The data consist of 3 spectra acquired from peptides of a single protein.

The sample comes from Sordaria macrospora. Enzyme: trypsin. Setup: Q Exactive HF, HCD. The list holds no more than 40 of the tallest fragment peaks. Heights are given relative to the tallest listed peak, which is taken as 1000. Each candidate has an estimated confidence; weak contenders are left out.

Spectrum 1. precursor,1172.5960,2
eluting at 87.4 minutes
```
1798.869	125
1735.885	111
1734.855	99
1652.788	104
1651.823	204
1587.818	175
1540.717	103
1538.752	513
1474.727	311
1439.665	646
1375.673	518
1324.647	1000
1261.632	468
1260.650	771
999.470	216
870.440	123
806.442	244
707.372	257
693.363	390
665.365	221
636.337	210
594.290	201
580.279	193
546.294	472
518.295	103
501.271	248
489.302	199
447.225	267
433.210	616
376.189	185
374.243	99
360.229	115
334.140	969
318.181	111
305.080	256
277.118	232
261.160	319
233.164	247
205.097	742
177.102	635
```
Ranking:
  GFEVLFLVDPIDEYAM[+15.9949]TQLK, probability 99%
Peak labels: 177.10 = a2 | 205.10 = b2 | 233.16 = internal LF-CO | 261.16 = internal LF | 277.12 = internal FE | 334.14 = b3 | 360.23 = internal VLF | 374.24 = internal LFL | 376.19 = internal FEV | 433.21 = b4 | 489.30 = y4 | 518.30 = a5 | 546.29 = b5 | 636.34 = y5 | 665.37 = a6 | 693.36 = b6 | 707.37 = y6 | 806.44 = b7 | 870.44 = y7 | 999.47 = y8 | 1260.65 = y11-CH4SO | 1324.65 = y11 | 1375.67 = y12-CH4SO | 1439.67 = y12 | 1474.73 = b13 | 1538.75 = y13 | 1587.82 = y14-CH4SO | 1651.82 = y14 | 1798.87 = y15

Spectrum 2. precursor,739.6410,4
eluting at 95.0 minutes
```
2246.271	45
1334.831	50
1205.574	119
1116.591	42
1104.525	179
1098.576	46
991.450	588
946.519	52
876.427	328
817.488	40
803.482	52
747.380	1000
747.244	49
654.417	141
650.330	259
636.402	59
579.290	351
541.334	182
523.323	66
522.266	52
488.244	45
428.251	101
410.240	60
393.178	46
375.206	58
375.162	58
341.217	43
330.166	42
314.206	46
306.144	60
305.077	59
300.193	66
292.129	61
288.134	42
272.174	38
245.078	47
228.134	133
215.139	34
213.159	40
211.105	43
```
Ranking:
  SIVQLLYETSLLVSGFTIDEPAGFAER, probability 99%
Peak labels: 213.16 = internal IV | 215.14 = internal TI | 228.13 = internal VQ | 245.08 = internal DE | 288.13 = internal GFT-H2O | 292.13 = internal SGF | 300.19 = b3 | 306.14 = internal GFT | 314.21 = internal SLL | 330.17 = internal TID | 341.22 = internal IVQ | 375.21 = y3 | 393.18 = internal SGFT | 410.24 = b4-H2O | 428.25 = b4 | 522.27 = y4 | 523.32 = b5-H2O | 541.33 = b5 | 579.29 = y5 | 636.40 = b6-H2O | 650.33 = y6 | 654.42 = b6 | 747.38 = y7 | 817.49 = b7 | 876.43 = y8 | 946.52 = b8 | 991.45 = y9 | 1104.53 = y10 | 1116.59 = b10-H2O | 1205.57 = y11

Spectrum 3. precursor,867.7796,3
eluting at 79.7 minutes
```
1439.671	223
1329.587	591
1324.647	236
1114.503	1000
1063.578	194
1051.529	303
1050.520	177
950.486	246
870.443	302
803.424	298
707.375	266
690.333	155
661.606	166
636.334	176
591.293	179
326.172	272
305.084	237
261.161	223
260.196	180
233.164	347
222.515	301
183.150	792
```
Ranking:
  EKGFEVLFLVDPIDEYAM[+15.9949]TQLK, probability 99%
Peak labels: 233.16 = internal LF-CO | 260.20 = y2 | 261.16 = internal LF | 326.17 = internal DPI | 636.33 = y5 | 690.33 = b6 | 707.38 = y6 | 803.42 = b7 | 870.44 = y7 | 950.49 = b8 | 1063.58 = b9 | 1114.50 = y9 | 1324.65 = y11 | 1439.67 = y12

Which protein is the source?
Histidine kinase/HSP90-like ATPase domain-containing protein (SMACR_04445, A0A8S8ZWW4).

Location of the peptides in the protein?
EKGFEVLFLVDPIDEYAMTQLK (492-513), GFEVLFLVDPIDEYAMTQLK (494-513), SIVQLLYETSLLVSGFTIDEPAGFAER (640-666).

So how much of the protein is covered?
49 of 708 residues covered (7%).